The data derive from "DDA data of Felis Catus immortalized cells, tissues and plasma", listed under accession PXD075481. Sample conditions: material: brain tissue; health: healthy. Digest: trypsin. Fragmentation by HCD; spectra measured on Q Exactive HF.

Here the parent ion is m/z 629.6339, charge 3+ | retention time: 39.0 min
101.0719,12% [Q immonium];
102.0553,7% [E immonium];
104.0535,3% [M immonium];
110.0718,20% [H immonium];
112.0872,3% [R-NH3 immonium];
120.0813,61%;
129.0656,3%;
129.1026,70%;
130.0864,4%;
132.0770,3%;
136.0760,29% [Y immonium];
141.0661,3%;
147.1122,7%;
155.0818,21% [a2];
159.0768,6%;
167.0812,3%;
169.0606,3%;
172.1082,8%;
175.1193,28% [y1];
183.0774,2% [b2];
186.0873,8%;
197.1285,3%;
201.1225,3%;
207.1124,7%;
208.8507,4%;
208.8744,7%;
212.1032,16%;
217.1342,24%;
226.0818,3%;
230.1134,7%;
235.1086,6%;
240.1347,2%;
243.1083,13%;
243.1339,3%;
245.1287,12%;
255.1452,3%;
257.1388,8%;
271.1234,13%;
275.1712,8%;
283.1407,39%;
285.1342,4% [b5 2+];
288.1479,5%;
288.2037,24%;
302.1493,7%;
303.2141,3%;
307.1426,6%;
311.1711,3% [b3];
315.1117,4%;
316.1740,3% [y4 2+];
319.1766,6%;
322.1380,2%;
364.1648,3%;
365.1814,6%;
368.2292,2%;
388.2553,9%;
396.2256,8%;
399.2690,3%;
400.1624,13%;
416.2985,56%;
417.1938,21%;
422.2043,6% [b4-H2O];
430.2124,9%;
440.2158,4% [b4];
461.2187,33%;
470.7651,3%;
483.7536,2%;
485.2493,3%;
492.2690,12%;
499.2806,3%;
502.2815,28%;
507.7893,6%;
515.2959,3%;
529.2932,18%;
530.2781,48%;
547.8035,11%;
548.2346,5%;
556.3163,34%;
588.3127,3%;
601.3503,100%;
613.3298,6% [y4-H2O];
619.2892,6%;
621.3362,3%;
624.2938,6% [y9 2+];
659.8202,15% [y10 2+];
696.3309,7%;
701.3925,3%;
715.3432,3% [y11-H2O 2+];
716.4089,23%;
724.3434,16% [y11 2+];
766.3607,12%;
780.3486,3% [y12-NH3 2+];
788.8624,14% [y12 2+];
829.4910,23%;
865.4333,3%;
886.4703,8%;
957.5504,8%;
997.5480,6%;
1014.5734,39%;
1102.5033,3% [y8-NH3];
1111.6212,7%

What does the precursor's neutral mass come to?
In daltons, 1885.880, from (m/z − 1.00728) × 3.

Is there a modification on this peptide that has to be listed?
Yes. To report: cyclisation to pyroglutamate on the N-terminus.

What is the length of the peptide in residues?
The peptide is 15 residues long.

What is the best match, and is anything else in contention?
(-17.03)-QAKEEAQMEVEHYRR
Confidence: 0.99
Likely also present: FPGQLNADLRK/2 at m/z 629.85, with y1 147.1122, b2 245.1287, b3 302.1493, y2 303.2141, y3 416.2985, b4 430.2124, y6 716.4089, y7 829.4910, y8 957.5504, y9 1014.5734, y10 1111.6212